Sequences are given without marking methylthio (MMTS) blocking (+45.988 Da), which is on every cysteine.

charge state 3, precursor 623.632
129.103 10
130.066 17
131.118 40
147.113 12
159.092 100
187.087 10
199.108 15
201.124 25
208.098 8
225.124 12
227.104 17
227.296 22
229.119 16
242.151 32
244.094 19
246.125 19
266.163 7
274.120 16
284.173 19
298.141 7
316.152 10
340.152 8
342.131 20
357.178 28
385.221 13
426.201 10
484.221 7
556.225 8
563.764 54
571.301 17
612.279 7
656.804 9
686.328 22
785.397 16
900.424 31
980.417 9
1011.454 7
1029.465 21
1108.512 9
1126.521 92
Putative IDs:
1) LQDISWPEDVDWTHK [almost certain]
Monoisotopic mass: 1867.8741 Da
Matched intensity: 84%
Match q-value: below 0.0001
Neutral mass: 1867.874 Da
Stretches of unproven order: L1-Q2, I4-S5
Interpreted peaks: 129.103 y1-H2O; 147.113 y1; 159.092 immonium W; 199.108 int(PE-CO); 201.124 int(IS); 225.124 b2-NH3; 227.104 int(PE); 229.119 int(DI); 242.151 b2; 244.094 int(QD); 246.125 int(SW-CO); 266.163 y2-H2O; 274.120 int(SW); 284.173 y2; 298.141 int(DIS-H2O); 316.152 int(DIS); 340.152 b3-NH3; 342.131 int(PED); 357.178 b3; 385.221 y3; 556.225 int(PEDVD); 563.764 y9++; 571.301 y4; 656.804 y10++; 686.328 y5; 785.397 y6; 900.424 y7; 1011.454 y8-H2O; 1029.465 y8; 1108.512 y9-H2O; 1126.521 y9

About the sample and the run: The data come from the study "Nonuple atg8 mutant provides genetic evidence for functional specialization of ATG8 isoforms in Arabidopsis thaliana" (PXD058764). Organism of origin: Arabidopsis thaliana. Recorded for this sample: strain: Col-0; material: seedlings, 7-day-old; extract: streptavidin pull-down of biotinylated proteins, on-bead trypsin digest. For digestion, trypsin was used. MS2 spectra: HCD, acquired on Orbitrap Exploris 480.